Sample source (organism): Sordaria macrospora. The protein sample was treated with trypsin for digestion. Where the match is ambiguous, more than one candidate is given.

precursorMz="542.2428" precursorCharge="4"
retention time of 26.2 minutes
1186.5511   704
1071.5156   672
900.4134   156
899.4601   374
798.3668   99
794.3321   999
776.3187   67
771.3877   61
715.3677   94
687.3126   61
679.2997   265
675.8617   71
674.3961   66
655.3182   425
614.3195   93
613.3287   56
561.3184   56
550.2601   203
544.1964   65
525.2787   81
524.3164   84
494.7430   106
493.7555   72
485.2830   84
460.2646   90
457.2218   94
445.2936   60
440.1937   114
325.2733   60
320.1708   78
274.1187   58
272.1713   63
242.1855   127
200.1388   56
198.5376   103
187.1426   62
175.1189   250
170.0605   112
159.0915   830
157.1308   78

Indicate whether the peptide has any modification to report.
The answer is no.

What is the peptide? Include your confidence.
* YRETEDWDGDNIPDRER: 0.99

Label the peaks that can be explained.
175.1189	y_1
460.2646	y_3
899.4601	y_7
1071.5156	y_9
1186.5511	y_10
320.1708	b_2
550.2601	b_4
679.2997	b_5
794.3321	b_6
655.3182	y_5-NH3
776.3187	b_6-H2O
159.0915	W immonium

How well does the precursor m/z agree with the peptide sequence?
From the calculated m/z, 542.2425, an error of +0.5 ppm follows.

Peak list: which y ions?
y1, y3, y7, y9 and y10.

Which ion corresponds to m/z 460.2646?
You are looking at y_3 at m/z 460.2646, which corresponds to the last 3 residues (RER), charge 1+.

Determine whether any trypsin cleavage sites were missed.
2 found, after R2 and R15.